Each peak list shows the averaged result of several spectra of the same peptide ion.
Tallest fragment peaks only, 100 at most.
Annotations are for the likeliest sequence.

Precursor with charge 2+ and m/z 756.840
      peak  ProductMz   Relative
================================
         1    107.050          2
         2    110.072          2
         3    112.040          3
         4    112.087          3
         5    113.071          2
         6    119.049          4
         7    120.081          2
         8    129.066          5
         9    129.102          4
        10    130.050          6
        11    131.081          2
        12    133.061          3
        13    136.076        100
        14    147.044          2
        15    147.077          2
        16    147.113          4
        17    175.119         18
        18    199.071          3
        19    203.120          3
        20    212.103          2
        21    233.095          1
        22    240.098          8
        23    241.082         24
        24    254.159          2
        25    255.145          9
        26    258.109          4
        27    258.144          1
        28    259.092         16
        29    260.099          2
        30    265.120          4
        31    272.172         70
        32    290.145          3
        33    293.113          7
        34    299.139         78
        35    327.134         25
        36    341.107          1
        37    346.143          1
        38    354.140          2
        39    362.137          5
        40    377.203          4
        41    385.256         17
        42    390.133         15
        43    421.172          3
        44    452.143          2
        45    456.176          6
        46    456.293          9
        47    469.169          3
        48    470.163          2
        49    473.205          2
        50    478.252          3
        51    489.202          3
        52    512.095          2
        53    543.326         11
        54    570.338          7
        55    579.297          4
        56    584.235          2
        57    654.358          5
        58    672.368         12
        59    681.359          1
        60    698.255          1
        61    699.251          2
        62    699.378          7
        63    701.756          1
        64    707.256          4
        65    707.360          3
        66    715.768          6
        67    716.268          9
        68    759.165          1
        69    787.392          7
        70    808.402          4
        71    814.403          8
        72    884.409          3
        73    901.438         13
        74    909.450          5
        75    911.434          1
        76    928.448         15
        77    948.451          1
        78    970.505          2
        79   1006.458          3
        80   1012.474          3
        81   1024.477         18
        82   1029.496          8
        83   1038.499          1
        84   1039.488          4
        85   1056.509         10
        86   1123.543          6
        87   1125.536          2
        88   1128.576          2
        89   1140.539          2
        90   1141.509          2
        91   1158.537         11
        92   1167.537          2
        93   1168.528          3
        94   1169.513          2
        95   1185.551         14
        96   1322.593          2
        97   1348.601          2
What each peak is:
147.113	y1 +K
377.203	y3 +TE
478.252	y4 +T
579.297	y5 +T
707.360	y6 +Q
808.402	y7 +T
909.450	y8 +T
1024.477	y9 +D
1123.543	y10 +V
130.050	b1 +[+42.0106]-S
259.092	b2 +E
390.133	b3 +M
489.202	b4 +V
129.102	y1-H2O
258.144	y2-H2O
1006.458	y9-H2O
241.082	b2-H2O
362.137	a3
260.099	b2 isotope
Possible peptides:
1. [+42.0106]-SEMVDTTQTTTEK [high]
Share of listed intensity explained: 18%

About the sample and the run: Taxon: Escherichia coli. Precursors were fragmented using HCD.